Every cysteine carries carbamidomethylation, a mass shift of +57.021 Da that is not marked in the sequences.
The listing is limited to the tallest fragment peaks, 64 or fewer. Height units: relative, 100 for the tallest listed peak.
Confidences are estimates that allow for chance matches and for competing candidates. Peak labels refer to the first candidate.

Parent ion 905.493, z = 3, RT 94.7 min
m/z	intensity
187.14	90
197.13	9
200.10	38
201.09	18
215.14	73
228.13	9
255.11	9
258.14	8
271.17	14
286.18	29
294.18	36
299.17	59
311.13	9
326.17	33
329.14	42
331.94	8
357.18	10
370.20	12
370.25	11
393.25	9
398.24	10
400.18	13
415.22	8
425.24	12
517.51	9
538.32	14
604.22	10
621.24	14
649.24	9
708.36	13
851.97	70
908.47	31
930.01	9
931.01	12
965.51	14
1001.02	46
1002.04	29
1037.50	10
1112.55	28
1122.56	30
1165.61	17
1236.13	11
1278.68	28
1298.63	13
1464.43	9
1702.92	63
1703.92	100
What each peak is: 294.18 (y2+); 393.25 (y3+); 197.13 (y3++); 326.17 (y5++); 708.36 (y6+); 908.47 (y8+); 1037.50 (y9+); 1165.61 (y10+); 1278.68 (y11+); 1702.92 (y15+); 851.97 (y15++); 930.01 (y17++); 965.51 (y18++); 215.14 (b2+); 286.18 (b3+); 415.22 (b4+); 187.14 (a2+); 200.10 (int QA); 201.09 (int AE); 228.13 (int AGV); 299.17 (int QAV); 311.13 (int AEQ-H2O); 329.14 (int AEQ); 370.20 (int QAVA); 400.18 (int AEQA); 425.24 (int VPVE); 538.32 (int PVEVI); 1703.92 (y15+ iso1)
Possible sequences:
  TIAEQAVAAGVPVEVIKESLGEEVFK picked at isotope +1: 90%
Modified residues: none; Elemental formula: C122H201N29O40; Monoisotopic mass: 2712.4586 Da; Backbone bonds with an ion: 14 of 25; Measured neutral mass: 2713.457 Da (M+1 peak); Residues the ladder does not order: T1-I2, Q5-A8, G10-V11, P12-V15, S19-L20, F25-K26

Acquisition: The sample was sourced from Homo sapiens. Sample details: clinical group: rheumatoid arthritis; material: CD8+ T cells; treatment: tocilizumab; time: 4 months; method: LC-MS/MS Q Exactive. Cleavage enzyme: trypsin. Acquired with HCD fragmentation.